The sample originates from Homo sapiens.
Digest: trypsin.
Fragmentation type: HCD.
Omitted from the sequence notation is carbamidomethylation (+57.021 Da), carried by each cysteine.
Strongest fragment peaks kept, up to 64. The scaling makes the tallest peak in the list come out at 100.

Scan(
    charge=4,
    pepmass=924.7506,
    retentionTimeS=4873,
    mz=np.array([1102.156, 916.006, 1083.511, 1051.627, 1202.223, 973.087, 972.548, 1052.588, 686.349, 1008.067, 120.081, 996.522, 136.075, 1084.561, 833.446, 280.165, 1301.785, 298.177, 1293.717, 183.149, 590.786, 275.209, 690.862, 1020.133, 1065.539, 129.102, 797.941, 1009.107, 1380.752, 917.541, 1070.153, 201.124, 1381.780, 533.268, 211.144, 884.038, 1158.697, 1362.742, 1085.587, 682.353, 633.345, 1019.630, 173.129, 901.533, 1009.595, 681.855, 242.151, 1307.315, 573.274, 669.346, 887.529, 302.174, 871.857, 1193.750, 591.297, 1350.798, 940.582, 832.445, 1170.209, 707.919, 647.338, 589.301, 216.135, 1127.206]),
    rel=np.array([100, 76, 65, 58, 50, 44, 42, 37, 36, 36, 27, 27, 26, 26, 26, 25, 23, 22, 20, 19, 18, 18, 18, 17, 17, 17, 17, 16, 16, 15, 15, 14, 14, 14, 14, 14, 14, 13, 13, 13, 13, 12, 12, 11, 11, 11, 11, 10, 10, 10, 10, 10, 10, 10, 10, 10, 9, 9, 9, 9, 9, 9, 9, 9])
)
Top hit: SKENNIFYSPISITSALGM[Oxidation]VLLGAKDNTAQQIKK
ID confidence: fairly confident
PTMs: oxidation on M19 | Monoisotopic mass: 3694.9604 Da | Precursor error: +3.5 ppm | Bond coverage: 10 of 33 | Protein's organism: Homo sapiens | Neutral mass: 3694.973 Da | Order taken from the database: S1-K2, E3-N5, F7-S9, S12-S15, G18-I32
Identified fragments: imm(F) = 120.081, y1-H2O = 129.102, imm(Y) = 136.075, b2 = 216.135, internal ALG = 242.151, y2 = 275.209, internal SPI-H2O = 280.165, internal SPI = 298.177, internal SIT = 302.174, b5 = 573.274, b10^2 = 590.786, b11^2 = 647.338, b6 = 686.349, y17^2 = 916.006, y18^2 = 972.548, y19^2 = 1008.067, b9 = 1083.511